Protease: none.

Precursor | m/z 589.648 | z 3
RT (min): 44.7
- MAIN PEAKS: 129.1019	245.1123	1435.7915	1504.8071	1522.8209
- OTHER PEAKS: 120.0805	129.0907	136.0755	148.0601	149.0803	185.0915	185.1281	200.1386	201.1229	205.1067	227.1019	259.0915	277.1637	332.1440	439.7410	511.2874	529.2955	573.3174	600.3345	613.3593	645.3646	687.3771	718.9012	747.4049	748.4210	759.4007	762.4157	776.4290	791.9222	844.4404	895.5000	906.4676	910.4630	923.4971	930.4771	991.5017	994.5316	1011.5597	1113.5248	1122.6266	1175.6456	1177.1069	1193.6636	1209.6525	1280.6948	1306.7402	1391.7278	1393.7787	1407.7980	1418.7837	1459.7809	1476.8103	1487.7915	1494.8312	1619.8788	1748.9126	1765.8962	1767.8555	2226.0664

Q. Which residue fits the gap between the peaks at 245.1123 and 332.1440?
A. Here the gap is 87.0317, a match for serine (S) with its residue mass of 87.0320.

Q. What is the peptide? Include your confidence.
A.
- KKELNYFAKALESPE (99%)

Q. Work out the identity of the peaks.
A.
  120.0805 imm(F)
  129.1019 b2(2+)
  136.0755 imm(Y)
  148.0601 y1
  185.0915 SP internal
  185.1281 AL internal
  200.1386 AK internal
  227.1019 y2-H2O
  245.1123 y2
  332.1440 y3
  613.3593 b5
  645.3646 b11-NH3(2+)
  759.4007 b6-NH3
  776.4290 b6
  844.4404 y8
  895.5000 a7
  906.4676 b7-NH3
  923.4971 b7
  991.5017 y9
  994.5316 b8
  1122.6266 b9
  1175.6456 b10-H2O
  1193.6636 b10
  1306.7402 b11
  1407.7980 a12
  1435.7915 b12
  1494.8312 a13
  1504.8071 b13-H2O
  1522.8209 b13
  1619.8788 b14